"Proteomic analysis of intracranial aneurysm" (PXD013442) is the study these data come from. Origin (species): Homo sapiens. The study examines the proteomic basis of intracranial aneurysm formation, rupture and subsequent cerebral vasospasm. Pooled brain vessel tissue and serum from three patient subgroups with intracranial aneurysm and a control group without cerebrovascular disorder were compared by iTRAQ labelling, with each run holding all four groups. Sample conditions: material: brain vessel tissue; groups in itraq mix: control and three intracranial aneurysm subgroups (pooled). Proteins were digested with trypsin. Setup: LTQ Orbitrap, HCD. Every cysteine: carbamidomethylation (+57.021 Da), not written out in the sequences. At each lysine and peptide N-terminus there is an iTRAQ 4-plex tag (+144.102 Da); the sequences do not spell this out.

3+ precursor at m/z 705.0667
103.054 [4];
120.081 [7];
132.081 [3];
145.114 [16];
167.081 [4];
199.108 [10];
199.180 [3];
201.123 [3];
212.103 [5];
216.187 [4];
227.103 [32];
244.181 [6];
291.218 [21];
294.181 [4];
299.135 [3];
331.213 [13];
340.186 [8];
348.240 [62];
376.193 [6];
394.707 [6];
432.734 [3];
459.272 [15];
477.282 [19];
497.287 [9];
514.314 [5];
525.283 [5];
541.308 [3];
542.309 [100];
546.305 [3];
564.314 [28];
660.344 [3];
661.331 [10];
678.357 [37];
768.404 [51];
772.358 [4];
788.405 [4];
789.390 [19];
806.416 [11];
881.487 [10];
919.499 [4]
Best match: VSPNPELLSLLQNSEGK, probability 99%
Modified residues: only the fixed ones
Chemical formula: C87[13C]6H157N23[15N]2O30
Calculated monoisotopic mass: 2112.1670 Da
Precursor mass error: +5.3 ppm
Source protein: Synaptopodin-2 (SYNPO2, Q9UMS6)
Protein's organism: Homo sapiens
Observed mass: 2112.178 Da
Residues whose order the peaks leave open: P3-N4, P5-E6, L8-L10
Assignments: 199.108: int PE-28; 201.123: int LS; 212.103: int PN; 216.187: a1; 227.103: int PE; 244.181: b1; 291.218: y1; 299.135: int SPN; 331.213: b2; 340.186: int PEL; 348.240: y2; 394.707: y6-18^2; 459.272: y3-18; 477.282: y3; 514.314: a4; 525.283: b4-17; 542.309: b4; 546.305: y4-18; 564.314: y4; 660.344: y5-18; 661.331: y5-17; 678.357: y5; 768.404: b6; 788.405: y6-18; 789.390: y6-17; 806.416: y6; 881.487: b7; 919.499: y7